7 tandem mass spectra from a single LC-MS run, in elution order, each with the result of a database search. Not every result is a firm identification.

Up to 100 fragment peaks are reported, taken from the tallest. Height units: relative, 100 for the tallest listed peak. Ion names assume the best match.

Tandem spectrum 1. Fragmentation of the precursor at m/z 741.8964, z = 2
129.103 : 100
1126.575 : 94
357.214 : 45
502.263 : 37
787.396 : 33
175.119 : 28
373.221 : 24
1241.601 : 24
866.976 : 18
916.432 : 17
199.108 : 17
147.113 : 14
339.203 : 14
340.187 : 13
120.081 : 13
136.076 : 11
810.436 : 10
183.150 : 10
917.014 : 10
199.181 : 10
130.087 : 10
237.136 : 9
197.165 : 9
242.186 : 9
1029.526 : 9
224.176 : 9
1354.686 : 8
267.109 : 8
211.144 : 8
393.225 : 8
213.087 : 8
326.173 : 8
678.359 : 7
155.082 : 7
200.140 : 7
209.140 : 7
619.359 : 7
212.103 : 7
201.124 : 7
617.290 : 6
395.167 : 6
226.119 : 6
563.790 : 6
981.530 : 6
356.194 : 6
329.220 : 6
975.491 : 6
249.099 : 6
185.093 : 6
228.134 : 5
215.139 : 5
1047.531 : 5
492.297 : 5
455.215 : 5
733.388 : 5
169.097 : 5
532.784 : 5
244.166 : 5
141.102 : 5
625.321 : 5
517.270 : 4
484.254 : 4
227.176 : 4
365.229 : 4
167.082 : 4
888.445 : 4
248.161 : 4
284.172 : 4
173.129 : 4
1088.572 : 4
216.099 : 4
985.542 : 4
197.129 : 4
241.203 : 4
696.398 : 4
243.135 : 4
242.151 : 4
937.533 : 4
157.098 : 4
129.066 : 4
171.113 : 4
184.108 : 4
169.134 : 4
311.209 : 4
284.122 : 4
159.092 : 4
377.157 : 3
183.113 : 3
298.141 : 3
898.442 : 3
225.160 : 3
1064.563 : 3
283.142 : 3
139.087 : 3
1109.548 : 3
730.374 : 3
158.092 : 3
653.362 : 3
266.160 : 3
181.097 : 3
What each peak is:
  175.119 y_1 +R
  373.221 y_3 +PT
  502.263 y_4 +E
  617.290 y_5 +D
  730.374 y_6 +L
  787.396 y_7 +G
  916.432 y_8 +E
  1029.526 y_9 +L
  1126.575 y_10 +P
  563.790 y_10++
  1241.601 y_11 +D
  1354.686 y_12 +L
  242.186 b_2 +KL
  357.214 b_3 +D
  696.398 b_6 +PLE
  981.530 b_9 +GLD
  158.092 y_1-NH3
  356.194 y_3-NH3
  484.254 y_4-H2O
  1109.548 y_10-NH3
  224.176 b_2-H2O
  225.160 b_2-NH3
  339.203 b_3-H2O
  340.187 b_3-NH3
  329.220 a_3
  733.388 precursor-NH3++
  171.113 int(GL)
  181.097 int(PT-H2O)
  183.150 int(PL-CO)
  185.093 int(DP-CO)
  199.108 int(PT)
  211.144 int(PL)
  213.087 int(DP)
  215.139 int(LE-CO)
  243.135 int(LE)
  326.173 int(LDP)
  455.215 int(DPLE)
  625.321 int(PLEGLD)
Possible sequences: {"KLDPLEGLDEPTR": 0.99}

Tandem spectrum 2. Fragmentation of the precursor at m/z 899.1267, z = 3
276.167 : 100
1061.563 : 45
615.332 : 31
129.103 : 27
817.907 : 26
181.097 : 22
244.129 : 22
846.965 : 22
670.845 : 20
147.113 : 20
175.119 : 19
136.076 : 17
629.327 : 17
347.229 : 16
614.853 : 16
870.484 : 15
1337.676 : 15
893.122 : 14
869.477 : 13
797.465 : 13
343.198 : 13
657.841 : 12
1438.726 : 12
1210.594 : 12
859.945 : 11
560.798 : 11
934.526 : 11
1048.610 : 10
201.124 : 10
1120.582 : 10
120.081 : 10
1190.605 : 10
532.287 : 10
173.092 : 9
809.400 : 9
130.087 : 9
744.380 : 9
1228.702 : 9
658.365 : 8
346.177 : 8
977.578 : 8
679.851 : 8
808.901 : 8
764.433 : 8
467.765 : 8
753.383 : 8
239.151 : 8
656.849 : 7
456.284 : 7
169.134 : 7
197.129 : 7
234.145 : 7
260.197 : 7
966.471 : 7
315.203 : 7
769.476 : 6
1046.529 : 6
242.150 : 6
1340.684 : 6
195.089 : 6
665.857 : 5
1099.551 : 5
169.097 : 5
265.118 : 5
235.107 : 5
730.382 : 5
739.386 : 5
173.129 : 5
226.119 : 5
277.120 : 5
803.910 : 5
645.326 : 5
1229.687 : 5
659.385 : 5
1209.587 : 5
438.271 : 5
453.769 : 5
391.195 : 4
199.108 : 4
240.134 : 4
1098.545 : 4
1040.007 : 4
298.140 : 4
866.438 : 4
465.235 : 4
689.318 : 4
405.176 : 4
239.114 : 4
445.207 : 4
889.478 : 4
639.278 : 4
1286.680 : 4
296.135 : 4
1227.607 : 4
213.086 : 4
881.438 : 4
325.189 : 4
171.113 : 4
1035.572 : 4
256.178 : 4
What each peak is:
  175.119 y_1 +R
  276.167 y_2 +T
  391.195 y_3 +D
  764.433 y_6 +FII
  1061.563 y_9 +PAE
  1190.605 y_10 +E
  1337.676 y_11 +F
  1438.726 y_12 +T
  256.178 b_2 +VR
  797.465 b_8
  934.526 b_9 +H
  467.765 b_9++
  532.287 b_10++ +E
  1120.582 b_11 +G
  560.798 b_11++
  629.327 b_12++ +H
  679.851 b_13++ +T
  753.383 b_14++ +F
  817.907 b_15++ +E
  866.438 b_16++ +P
  966.471 b_18++ +AE
  1040.007 b_19++ +F
  1210.594 b_22++ +IID
  244.129 y_4-NH3++
  239.151 b_2-NH3
  120.081 b_2-NH3++
  1046.529 b_10-NH3
  1340.684 b_13-H2O
  670.845 b_13-H2O++
  744.380 b_14-H2O++
  808.901 b_15-H2O++
  809.400 b_15-NH3++
  893.122 precursor-H2O+++
  169.097 int(PA)
  171.113 int(GL)
  195.089 int(GH)
  239.114 int(HT)
  277.120 int(FE)
  296.135 int(GHT)
  298.140 int(EPA)
  445.207 int(FEPA)
Possible sequences: {"VRVSGQGLHEGHTFEPAEFIIDTR": 0.99}

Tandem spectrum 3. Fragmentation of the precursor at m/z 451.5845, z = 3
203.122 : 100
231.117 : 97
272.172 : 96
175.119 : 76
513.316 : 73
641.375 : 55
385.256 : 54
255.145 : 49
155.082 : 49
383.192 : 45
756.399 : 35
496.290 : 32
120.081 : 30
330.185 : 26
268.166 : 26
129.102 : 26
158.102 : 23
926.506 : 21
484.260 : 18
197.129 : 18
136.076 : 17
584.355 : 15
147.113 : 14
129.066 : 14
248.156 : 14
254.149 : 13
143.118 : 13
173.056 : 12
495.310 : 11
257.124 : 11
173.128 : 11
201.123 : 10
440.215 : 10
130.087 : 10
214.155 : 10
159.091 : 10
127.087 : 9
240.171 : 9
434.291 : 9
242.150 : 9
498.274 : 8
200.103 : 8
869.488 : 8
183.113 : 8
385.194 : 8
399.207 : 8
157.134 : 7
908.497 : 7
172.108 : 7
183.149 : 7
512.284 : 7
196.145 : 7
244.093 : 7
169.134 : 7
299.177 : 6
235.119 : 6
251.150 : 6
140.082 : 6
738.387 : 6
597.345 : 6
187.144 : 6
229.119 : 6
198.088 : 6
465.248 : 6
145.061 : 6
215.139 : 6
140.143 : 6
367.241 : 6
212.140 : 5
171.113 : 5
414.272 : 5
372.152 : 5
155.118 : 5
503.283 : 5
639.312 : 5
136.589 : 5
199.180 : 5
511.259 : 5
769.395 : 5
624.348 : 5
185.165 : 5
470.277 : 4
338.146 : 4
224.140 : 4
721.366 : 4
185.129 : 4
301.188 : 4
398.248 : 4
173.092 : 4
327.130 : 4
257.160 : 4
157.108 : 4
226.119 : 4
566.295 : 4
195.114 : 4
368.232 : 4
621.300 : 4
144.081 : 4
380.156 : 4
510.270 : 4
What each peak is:
  175.119 y_1 +R
  272.172 y_2 +P
  136.589 y_2++
  385.256 y_3 +I
  513.316 y_4 +Q
  257.160 y_4++
  584.355 y_5 +A
  641.375 y_6 +G
  756.399 y_7 +D
  869.488 y_8 +L
  926.506 y_9 +G
  512.284 y_10++ +P
  231.117 b_2 +MV
  330.185 b_3 +V
  484.260 b_5 +PG
  597.345 b_6 +L
  769.395 b_8 +DG
  157.108 y_1-H2O
  255.145 y_2-NH3
  368.232 y_3-NH3
  496.290 y_4-NH3
  624.348 y_6-NH3
  738.387 y_7-H2O
  908.497 y_9-H2O
  503.283 y_10-H2O++
  203.122 a_2
  127.087 int(PG-CO)
  129.066 int(GA)
  143.118 int(GL-CO)
  145.061 int(DG-CO)
  155.082 int(PG)
  169.134 int(VP-CO)
  171.113 int(GL)
  172.108 int(AQ-CO)
  173.056 int(DG)
  197.129 int(VP)
  200.103 int(AQ)
  201.123 int(LD-CO)
  214.155 int(QI-CO)
  229.119 int(LD)
  242.150 int(QI)
  244.093 int(DGA)
  254.149 int(VPG)
  257.124 int(GAQ)
  268.166 int(PGL)
  372.152 int(DGAQ)
  383.192 int(PGLD)
  440.215 int(PGLDG)
Possible sequences: {"MVVPGLDGAQIPR": 0.99}

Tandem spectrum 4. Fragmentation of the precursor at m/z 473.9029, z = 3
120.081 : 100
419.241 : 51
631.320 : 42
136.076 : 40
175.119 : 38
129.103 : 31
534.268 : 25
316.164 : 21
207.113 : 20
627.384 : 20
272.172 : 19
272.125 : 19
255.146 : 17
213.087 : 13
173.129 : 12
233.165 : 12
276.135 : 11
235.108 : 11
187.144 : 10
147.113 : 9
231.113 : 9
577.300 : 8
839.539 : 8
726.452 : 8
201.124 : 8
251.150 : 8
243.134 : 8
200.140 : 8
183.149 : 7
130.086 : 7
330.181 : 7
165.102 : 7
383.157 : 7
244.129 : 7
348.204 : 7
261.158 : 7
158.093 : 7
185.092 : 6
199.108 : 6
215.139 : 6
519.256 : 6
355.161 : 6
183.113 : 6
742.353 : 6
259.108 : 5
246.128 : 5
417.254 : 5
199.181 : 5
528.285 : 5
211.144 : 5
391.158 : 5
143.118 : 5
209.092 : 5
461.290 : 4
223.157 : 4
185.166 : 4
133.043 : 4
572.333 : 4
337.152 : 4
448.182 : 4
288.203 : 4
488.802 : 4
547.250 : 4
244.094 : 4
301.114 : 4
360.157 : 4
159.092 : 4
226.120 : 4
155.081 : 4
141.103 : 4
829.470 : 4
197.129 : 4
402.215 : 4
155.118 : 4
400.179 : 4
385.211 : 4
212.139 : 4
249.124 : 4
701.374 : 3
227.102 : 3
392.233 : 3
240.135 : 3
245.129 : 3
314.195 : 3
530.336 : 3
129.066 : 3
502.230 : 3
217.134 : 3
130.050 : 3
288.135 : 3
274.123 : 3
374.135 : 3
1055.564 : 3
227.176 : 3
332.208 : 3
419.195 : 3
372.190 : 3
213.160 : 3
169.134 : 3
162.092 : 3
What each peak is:
  175.119 y_1 +R
  288.203 y_2 +L
  244.094 b_2 +EN
  372.190 b_3 +K
  631.320 b_5 +KM
  316.164 b_5++
  158.093 y_1-NH3
  355.161 b_3-NH3
Possible sequences: {"ENKKMADEDALR": 0.80}

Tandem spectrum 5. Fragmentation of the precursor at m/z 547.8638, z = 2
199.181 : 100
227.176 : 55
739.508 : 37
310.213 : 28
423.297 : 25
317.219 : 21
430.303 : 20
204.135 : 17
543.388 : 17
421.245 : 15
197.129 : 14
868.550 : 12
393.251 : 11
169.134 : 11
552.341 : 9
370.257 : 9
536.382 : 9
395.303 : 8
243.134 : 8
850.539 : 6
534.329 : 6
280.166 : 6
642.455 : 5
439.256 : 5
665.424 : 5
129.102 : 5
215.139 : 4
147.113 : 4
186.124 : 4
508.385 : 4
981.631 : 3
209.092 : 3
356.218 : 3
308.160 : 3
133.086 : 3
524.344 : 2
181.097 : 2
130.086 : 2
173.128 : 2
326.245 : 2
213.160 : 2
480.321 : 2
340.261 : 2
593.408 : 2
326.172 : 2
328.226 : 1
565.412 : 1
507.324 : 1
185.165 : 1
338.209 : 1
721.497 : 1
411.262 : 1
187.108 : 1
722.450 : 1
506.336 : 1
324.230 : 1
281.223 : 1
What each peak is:
  147.113 y_1 +K
  204.135 y_2 +G
  317.219 y_3 +L
  430.303 y_4 +L
  543.388 y_5 +L
  642.455 y_6 +V
  739.508 y_7 +P
  370.257 y_7++
  868.550 y_8 +E
  981.631 y_9 +L
  227.176 b_2 +LL
  356.218 b_3 +E
  552.341 b_5 +PV
  665.424 b_6 +L
  129.102 y_1-H2O
  130.086 y_1-NH3
  186.124 y_2-H2O
  187.108 y_2-NH3
  850.539 y_8-H2O
  338.209 b_3-H2O
  534.329 b_5-H2O
  199.181 a_2
  328.226 a_3
  524.344 a_5
  169.134 int(PV-CO)
  185.165 int(VL-CO)
  197.129 int(PV)
  213.160 int(VL)
  215.139 int(LE-CO)
  243.134 int(LE)
  308.160 int(EPV-H2O)
  310.213 int(PVL)
  326.172 int(EPV)
  326.245 int(VLL)
  340.261 int(LLL)
  423.297 int(PVLL)
  439.256 int(LEPV)
  536.382 int(PVLLL)
Possible sequences: {"LLEPVLLLGK": 0.99}

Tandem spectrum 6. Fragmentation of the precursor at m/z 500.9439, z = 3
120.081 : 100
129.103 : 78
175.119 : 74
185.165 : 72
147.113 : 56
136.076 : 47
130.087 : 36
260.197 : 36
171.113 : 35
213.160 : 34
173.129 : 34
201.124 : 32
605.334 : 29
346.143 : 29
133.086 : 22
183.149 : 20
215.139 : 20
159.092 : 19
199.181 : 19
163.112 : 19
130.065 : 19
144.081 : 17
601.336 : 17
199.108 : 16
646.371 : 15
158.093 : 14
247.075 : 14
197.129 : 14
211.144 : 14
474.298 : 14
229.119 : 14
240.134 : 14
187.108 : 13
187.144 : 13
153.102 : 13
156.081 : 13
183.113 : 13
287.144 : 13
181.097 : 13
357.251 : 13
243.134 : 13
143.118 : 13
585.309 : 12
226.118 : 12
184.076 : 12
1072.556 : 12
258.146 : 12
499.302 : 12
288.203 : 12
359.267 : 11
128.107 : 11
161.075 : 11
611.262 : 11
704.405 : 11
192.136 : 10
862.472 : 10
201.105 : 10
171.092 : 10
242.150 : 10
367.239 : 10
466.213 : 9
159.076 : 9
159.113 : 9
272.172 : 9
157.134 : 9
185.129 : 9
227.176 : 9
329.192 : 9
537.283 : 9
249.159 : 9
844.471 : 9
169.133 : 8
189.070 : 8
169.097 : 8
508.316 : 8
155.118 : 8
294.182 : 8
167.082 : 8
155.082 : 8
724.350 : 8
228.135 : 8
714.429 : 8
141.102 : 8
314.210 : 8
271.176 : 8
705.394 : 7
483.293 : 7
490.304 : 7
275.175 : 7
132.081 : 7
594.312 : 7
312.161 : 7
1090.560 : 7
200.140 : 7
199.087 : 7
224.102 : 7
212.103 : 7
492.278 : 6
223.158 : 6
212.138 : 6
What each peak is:
  147.113 y_1 +K
  260.197 y_2 +L
  359.267 y_3 +V
  474.298 y_4 +D
  605.334 y_5 +M
  704.405 y_6 +V
  862.472 y_8 +GT
  1090.560 y_10 +PM
  594.312 y_11++ +P
  213.160 b_2 +VL
  314.210 b_3 +T
  508.316 b_5 +PP
  129.103 y_1-H2O
  130.087 y_1-NH3
  844.471 y_8-H2O
  1072.556 y_10-H2O
  585.309 y_11-H2O++
  490.304 b_5-H2O
  185.165 a_2
  240.134 int(GTV-H2O)
  258.146 int(GTV)
  346.143 int(VMD)
Possible sequences: {"VLTPPMGTVMDVLK": 0.99}

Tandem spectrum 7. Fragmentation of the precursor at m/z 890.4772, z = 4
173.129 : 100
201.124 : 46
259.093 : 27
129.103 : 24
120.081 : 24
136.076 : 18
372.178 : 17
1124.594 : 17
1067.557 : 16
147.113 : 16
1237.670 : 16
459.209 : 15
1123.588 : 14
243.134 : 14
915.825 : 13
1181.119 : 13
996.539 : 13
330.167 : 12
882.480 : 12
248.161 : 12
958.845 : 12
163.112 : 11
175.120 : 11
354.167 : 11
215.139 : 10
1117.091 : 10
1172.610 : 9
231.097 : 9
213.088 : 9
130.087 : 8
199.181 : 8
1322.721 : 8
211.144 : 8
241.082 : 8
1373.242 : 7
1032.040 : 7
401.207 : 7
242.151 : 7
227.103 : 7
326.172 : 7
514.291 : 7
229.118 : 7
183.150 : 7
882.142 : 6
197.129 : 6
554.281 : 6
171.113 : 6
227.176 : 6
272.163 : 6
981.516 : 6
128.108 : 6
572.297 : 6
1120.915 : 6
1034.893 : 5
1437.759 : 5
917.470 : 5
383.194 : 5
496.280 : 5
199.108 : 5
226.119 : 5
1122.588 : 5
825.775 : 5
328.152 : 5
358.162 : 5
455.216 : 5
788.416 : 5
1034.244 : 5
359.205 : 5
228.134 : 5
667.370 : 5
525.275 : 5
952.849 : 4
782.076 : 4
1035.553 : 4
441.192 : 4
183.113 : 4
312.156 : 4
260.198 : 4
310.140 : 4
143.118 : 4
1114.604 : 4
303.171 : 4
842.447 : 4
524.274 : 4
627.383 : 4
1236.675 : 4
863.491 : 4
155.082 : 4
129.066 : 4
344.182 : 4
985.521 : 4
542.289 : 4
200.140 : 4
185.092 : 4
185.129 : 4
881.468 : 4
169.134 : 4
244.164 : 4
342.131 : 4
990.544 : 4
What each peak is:
  147.113 y_1 +K
  248.161 y_2 +T
  1035.553 y_9
  667.370 y_12++ +NAI
  788.416 y_14++ +EL
  917.470 y_16++ +EE
  981.516 y_17++ +K
  1032.040 y_18++ +T
  1067.557 y_19++ +A
  1117.091 y_20++ +V
  1181.119 y_21++ +Q
  1237.670 y_22++ +I
  1322.721 y_24++ +GL
  882.142 y_24+++
  1373.242 y_25++ +T
  915.825 y_25+++
  1437.759 y_26++ +E
  958.845 y_26+++
  996.539 y_27+++ +L
  1034.244 y_28+++ +L
  201.124 b_2 +TV
  330.167 b_3 +E
  459.209 b_4 +E
  572.297 b_5 +L
  863.491 b_16++
  129.103 y_1-H2O
  130.087 y_1-NH3
  1172.610 y_21-NH3++
  183.113 b_2-H2O
  312.156 b_3-H2O
  554.281 b_5-H2O
  173.129 a_2
  143.118 int(GL-CO)
  171.113 int(GL)
  185.129 int(AI)
  197.129 int(LT-H2O)
  199.181 int(LL-CO)
  200.140 int(QV-CO)
  213.088 int(ET-H2O)
  215.139 int(LT)
  227.176 int(LL)
  228.134 int(QV)
  229.118 int(VE)
  231.097 int(ET)
  241.082 int(EE-H2O)
  242.151 int(IQ)
  243.134 int(EL)
  259.093 int(EE)
  272.163 int(TGL)
  326.172 int(LET-H2O)
  344.182 int(LET)
  354.167 int(EEL-H2O)
  358.162 int(VEE)
  372.178 int(EEL)
  401.207 int(LETG)
  882.480 y_24+++ iso1
Possible sequences: {"TVEELLETGLIQVATKEEELNAIRTENSSLTK": 0.99}

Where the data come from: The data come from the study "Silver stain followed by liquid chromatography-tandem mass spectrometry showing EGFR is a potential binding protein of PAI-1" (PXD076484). In terms of species, the sample is from Homo sapiens. Sample details: strain: Panc-1; material: pancreatic ductal adenocarcinoma cells; treatment: pull-down with bait Flag-PAI-1; extract: anti-Flag immunoprecipitate. Protein cleavage by trypsin. Instrument used: Q Exactive Plus. Fragmentation used: HCD.